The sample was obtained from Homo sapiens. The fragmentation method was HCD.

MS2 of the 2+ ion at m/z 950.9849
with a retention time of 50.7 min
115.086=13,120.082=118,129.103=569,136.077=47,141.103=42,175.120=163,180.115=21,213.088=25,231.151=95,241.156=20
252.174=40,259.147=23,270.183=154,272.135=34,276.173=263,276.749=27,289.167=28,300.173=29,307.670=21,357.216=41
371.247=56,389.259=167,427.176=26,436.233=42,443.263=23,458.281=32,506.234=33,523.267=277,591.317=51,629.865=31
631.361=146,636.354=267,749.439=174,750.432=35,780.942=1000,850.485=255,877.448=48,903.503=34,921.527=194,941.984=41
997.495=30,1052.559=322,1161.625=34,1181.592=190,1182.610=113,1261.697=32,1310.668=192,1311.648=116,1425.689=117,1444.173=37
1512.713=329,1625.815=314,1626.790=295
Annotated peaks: {"y_13": 1512.713, "y_9": 1052.559, "y_14": 1625.815, "y_4": 523.267, "y_5": 636.354, "b_2": 276.173, "y_7": 850.485, "y_8": 921.527, "y_11": 1310.668, "y_10": 1181.592, "y_6": 749.439, "b_3": 389.259, "y_1": 175.120, "imm F": 120.082, "y_12": 1425.689, "b_3-H2O": 371.247, "b_5": 591.317, "y_15 2+": 877.448, "y_3": 436.233, "parent-H2O 2+": 941.984, "y_2-NH3": 272.135, "y_8-H2O": 903.503, "y_4-NH3": 506.234, "b_4-H2O": 458.281, "y_2": 289.167, "b_2-NH3": 259.147}
Interpretation: FKLSDEEMATILSFNR (confidence 99%)
Formula: C84H133N21O27S | Matched intensity: 55% | Precursor neutral mass: 1899.955 Da | Order not shown by the fragments: none